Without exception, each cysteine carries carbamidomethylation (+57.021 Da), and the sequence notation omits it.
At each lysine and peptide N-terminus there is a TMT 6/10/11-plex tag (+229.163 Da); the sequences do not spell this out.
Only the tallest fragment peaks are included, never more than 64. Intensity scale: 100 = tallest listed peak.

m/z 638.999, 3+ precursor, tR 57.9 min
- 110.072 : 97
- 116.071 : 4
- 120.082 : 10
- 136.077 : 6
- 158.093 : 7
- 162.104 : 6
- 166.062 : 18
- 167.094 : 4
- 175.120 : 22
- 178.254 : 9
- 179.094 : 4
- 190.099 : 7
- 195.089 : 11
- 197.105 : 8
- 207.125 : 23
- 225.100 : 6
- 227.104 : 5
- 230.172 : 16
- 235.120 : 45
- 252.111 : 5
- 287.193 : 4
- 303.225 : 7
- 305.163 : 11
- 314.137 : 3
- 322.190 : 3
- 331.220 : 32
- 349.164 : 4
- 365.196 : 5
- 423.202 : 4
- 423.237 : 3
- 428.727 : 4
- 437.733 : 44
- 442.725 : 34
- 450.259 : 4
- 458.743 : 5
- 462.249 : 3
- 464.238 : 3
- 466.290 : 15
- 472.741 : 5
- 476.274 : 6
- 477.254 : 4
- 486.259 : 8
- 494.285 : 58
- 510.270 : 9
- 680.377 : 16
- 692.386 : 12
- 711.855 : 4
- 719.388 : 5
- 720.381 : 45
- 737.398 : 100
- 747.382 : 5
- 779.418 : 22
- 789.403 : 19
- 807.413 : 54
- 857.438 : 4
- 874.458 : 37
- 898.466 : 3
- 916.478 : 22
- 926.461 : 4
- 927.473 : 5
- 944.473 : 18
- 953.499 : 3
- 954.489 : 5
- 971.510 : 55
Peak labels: 175.120 y1 | 322.190 y2 | 423.237 y3 | 510.270 y4 | 680.377 y6 | 737.398 y7 | 874.458 y8 | 437.733 y8²⁺ | 971.510 y9 | 486.259 y9²⁺ | 331.220 b1 | 494.285 b2 | 720.381 b4 | 807.413 b5 | 944.473 b6 | 472.741 b6²⁺ | 158.093 y1-NH3 | 305.163 y2-NH3 | 719.388 y7-H2O | 857.438 y8-NH3 | 428.727 y8-H2O²⁺ | 953.499 y9-H2O | 954.489 y9-NH3 | 477.254 y9-H2O²⁺ | 476.274 b2-H2O | 789.403 b5-H2O | 926.461 b6-H2O | 303.225 a1 | 466.290 a2 | 692.386 a4 | 779.418 a5 | 916.478 a6 | 167.094 internal HG-CO | 195.089 internal HG | 197.105 internal SH-CO | 207.125 internal HP-CO | 225.100 internal SH | 227.104 internal PE | 235.120 internal HP | 252.111 internal HGG | 314.137 internal PES | 349.164 internal PHGG | 365.196 internal HGGI | 462.249 internal PHGGI | 110.072 imm. H | 120.082 imm. F | 136.077 imm. Y | 230.172 whole tag
Putative peptide: TYPESHPHGGISTFR
Reliability: firm, 99%
Molecular formula: C83[13C]4H128N23[15N]O25; Theoretical neutral mass: 1913.9587 Da; Share of listed intensity explained: 89%; Bond coverage: 12 of 14; Protein match: S-adenosylmethionine decarboxylase proenzyme (speD, B8G177); Protein positions: 130-144; Taxon: Desulfitobacterium hafniense; Precursor neutral mass: 1913.975 Da; Cleavage: one end was not made by the enzyme; Order not shown by the fragments: P3-E4, G10-I11

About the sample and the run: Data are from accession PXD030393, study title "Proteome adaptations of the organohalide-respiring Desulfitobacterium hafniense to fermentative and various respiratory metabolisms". Organism: Desulfitobacterium hafniense DCB-2. The sample: strain: DCB-2; material: cells; extract: OFF-Gel peptide fraction; fraction: 10. Protease: trypsin. Instrument: Orbitrap Fusion Lumos, HCD.